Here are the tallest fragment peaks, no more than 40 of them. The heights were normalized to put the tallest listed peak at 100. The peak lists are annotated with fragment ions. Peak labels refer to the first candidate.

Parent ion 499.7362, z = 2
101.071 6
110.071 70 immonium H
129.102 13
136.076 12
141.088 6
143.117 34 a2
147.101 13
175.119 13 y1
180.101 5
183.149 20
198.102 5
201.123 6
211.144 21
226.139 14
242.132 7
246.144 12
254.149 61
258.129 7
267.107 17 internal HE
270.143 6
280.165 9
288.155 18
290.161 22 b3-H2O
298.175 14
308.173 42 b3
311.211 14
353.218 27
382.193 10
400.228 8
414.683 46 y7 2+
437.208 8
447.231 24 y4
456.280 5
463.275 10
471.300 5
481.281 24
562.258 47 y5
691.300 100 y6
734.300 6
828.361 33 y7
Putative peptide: GIHEDSANR
ID confidence: very high
Could also be: n/a
PTMs: none
Calculated mass: 997.4577 Da
Matched intensity: 55%
Observed mass: 997.458 Da
Residues the ladder does not order: G1-I2, S6-N8

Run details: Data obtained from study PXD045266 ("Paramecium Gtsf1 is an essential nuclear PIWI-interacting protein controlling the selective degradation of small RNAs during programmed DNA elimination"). The sample originates from Paramecium triaurelia. Sample details: strain: 51; material: whole cells; time: about 1.5 h before onset of autogamy; extract: anti-FLAG immunoprecipitation. Enzymatic digestion was performed using trypsin. Recorded on LTQ Orbitrap Elite.